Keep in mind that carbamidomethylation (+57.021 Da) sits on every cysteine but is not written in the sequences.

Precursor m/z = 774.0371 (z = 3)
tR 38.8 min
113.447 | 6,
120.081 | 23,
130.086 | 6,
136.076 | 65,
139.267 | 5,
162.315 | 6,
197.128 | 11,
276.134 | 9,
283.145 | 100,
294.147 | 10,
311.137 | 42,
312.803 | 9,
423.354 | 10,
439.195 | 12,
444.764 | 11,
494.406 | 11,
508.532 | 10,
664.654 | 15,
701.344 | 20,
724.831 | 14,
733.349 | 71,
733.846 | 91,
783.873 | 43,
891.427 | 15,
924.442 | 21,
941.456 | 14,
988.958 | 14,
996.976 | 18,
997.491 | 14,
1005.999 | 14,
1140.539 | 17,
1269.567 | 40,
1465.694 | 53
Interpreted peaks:
  294.15 y2
  924.44 y8
  1140.54 y10
  1269.57 y11
  1465.69 y13
  733.35 y13++
  783.87 y14++
  941.46 y17++
  311.14 b2
  439.20 b3
  130.09 y1-NH3
  701.34 y13-CH4SO++
  724.83 y13-NH3++
  996.98 y18-NH3++
  283.15 a2
  197.13 internal PV
  276.13 internal FQ
  120.08 imm. F
  136.08 imm. Y
  733.85 y13++ iso1
Sequence: YFQTTLTPVESEANTSKEM[Oxidation]K
Chance of being right: 90%
Alternatives: none close
Modified residues: oxidation on M19
Chemical formula: C100H158N24O37S
Precursor mass error: -2.0 ppm
Protein: Golgi-associated RAB2 interactor protein 2 (GARIN2, Q8N9W8)
Protein's organism: Homo sapiens

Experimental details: The sample was sourced from Homo sapiens. Proteins were cut into peptides with trypsin. Fragmentation | HCD.